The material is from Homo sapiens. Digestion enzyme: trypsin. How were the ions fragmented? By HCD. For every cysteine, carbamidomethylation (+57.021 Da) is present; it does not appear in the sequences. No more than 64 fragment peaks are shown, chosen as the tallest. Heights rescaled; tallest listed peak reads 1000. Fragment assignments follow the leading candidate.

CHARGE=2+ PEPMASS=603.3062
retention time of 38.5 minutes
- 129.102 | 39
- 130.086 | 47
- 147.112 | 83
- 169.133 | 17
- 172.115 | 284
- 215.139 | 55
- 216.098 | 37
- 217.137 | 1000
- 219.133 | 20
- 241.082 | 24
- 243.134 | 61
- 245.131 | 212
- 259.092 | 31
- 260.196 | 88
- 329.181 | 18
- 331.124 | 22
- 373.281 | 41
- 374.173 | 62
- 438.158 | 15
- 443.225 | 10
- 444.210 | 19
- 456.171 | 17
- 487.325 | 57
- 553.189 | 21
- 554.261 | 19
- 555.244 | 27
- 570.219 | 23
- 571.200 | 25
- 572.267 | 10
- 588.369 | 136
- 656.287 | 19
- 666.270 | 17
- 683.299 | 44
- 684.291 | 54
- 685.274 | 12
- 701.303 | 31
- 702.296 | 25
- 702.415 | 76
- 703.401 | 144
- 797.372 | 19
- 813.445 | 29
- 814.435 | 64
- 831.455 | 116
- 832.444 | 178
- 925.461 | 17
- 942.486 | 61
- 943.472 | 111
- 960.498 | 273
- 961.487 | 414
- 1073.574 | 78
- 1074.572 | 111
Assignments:
147.112	y1
260.196	y2
373.281	y3
487.325	y4
588.369	y5
703.401	y6
832.444	y7
961.487	y8
1074.572	y9
245.131	b2
374.173	b3
129.102	y1-H2O
130.086	y1-NH3
814.435	y7-H2O
943.472	y8-H2O
217.137	a2
215.139	int(LE-CO)
216.098	int(TN)
241.082	int(EE-H2O)
243.134	int(LE)
259.092	int(EE)
329.181	int(TNI)
331.124	int(N[Deamidated]TN)
444.210	int(N[Deamidated]TNI)
Assignment: MLEEN[Deamidated]TNILK
Match probability: 98%
PTMs: deamidation on N5
Error: -2.6 ppm
Explained intensity: 69%
Species: Homo sapiens
Residues the ladder does not order: none